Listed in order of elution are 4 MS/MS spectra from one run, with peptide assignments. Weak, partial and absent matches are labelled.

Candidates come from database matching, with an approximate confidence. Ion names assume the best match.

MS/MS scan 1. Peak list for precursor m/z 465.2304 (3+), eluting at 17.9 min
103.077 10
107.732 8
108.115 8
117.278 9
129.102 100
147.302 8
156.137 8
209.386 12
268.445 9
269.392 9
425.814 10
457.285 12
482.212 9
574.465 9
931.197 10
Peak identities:
b2^2+ +KK 129.102
Potential peptides:
#1 KKPDEFNVC[Carbamidomethyl]EK | 45%

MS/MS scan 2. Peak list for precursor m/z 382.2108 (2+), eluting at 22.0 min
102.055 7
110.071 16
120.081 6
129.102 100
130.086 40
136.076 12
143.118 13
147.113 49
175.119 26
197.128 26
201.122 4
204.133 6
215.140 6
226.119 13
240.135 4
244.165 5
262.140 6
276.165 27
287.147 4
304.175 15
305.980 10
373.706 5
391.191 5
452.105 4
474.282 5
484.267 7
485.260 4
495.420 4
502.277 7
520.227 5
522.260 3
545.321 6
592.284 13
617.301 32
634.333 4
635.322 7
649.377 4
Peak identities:
y1 +K 147.113
y2 +G 204.133
y6 635.322
b6 617.301
y1-H2O 129.102
y1-NH3 130.086
b2-H2O 226.119
b4-H2O 485.260
Potential peptides:
#1 KDKMGGK | 45%

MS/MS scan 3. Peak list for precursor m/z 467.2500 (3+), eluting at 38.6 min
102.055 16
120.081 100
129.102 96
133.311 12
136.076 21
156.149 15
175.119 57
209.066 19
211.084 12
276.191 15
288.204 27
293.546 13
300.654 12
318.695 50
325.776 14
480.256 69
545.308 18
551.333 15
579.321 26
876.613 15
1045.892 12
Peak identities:
y1 +R 175.119
y2 +I 288.204
y4 +QE 545.308
b4 480.256
b5 +V 579.321
a5 551.333
immonium E 102.055
immonium F 120.081
Potential peptides:
#1 RPPEVFEQEIR | 90%
Intensity explained: 52%
Bond coverage: 5 of 10
Protein: (E3-independent) E2 ubiquitin-conjugating enzyme (UBE2O, Q9C0C9)

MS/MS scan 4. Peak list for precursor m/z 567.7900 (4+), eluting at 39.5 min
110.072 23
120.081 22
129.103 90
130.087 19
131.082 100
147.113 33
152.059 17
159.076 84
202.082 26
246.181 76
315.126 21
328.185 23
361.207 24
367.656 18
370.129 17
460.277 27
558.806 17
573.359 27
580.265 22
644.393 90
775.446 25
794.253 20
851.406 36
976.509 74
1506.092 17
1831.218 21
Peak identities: -
Potential peptides: not identified

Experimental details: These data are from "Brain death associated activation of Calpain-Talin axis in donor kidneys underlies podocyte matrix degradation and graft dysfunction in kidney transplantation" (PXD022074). Sampled organism(s): Homo sapiens. The sample: run type: fraction series; material: kidney cortex biopsy, pooled; fraction: gel slice 05. The digest was prepared with trypsin. Tandem mass spectra were obtained on Q Exactive HF.